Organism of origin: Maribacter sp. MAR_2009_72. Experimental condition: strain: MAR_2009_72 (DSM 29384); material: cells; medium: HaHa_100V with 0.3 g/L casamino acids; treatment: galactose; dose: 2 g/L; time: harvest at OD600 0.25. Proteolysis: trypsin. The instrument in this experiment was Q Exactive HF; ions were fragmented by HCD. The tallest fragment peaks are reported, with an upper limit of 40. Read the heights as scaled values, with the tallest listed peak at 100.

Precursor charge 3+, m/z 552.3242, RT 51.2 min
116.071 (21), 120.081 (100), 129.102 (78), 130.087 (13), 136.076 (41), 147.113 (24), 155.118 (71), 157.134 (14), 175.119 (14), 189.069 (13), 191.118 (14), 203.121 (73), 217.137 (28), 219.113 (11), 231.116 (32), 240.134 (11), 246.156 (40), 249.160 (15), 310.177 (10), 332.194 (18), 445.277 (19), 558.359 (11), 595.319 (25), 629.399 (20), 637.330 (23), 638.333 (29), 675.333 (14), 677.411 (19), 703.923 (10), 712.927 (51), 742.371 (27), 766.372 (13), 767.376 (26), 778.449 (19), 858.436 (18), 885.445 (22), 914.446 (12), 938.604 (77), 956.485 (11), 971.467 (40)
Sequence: VMATGEKPVLAILGGAK (99%)
Mods: none; Elemental formula: C74H131N19O21S; Mass error: +1.2 ppm; Bonds covered: 9 of 16; Protein match: Phosphoglycerate kinase (pgk, A0A1H4L2Y0); Residues: 182-198
Peak identities: {"147.113": "y1", "332.194": "y4", "445.277": "y5", "558.359": "y6", "629.399": "y7", "938.604": "y10", "677.411": "y14^2", "712.927": "y15^2", "778.449": "y16^2", "231.116": "b2", "129.102": "y1-H2O", "130.087": "y1-NH3", "703.923": "y15-H2O^2", "203.121": "a2"}